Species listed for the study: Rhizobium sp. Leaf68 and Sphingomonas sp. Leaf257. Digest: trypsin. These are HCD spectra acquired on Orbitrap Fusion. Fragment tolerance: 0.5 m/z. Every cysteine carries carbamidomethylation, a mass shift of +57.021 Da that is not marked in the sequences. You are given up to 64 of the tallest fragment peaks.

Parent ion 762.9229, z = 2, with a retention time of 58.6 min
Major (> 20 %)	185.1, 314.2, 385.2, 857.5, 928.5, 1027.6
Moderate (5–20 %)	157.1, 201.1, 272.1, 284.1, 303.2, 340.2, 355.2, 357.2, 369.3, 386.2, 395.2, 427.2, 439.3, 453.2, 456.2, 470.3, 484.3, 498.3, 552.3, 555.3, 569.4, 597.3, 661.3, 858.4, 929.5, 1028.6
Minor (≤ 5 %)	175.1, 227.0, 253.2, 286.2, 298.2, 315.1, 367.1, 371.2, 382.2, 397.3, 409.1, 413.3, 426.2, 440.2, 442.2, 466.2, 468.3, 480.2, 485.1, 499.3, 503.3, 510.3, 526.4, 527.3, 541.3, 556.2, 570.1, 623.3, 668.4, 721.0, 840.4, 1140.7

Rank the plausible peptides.
LAEAIVAPVSAAEQR
Confidence in the match: firm, 99%
Could also be: none found

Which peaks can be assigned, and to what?
y8	857.5
b4	385.2
y9	928.5
y10	1027.6
b2	185.1
b3	314.2
y8 iso1	858.4
y9 iso1	929.5
b5	498.3
a5	470.3
y10 iso1	1028.6
a6	569.4
a4	357.2
b6	597.3
y1-18 or a2	157.1
y6	661.3
y2	303.2
b4 iso1	386.2
b5-18	480.2
y4	503.3
b5 iso1	499.3
y11	1140.7
b7	668.4
y8-17	840.4
y1	175.1

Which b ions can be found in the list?
b2, b3, b4, b5, b6 and b7.

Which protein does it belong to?
DNA-directed RNA polymerase subunit beta' (rpoC, A0ABU5LLQ8, Sphingomonas sanguinis), residues 1375 to 1389.

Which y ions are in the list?
y1, y2, y4, y6, y8, y9, y10 and y11.

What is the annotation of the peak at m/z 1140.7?
The peak at m/z 1140.7 is the ion y11, which here means the last 11 residues (IVAPVSAAEQR), charge 1+.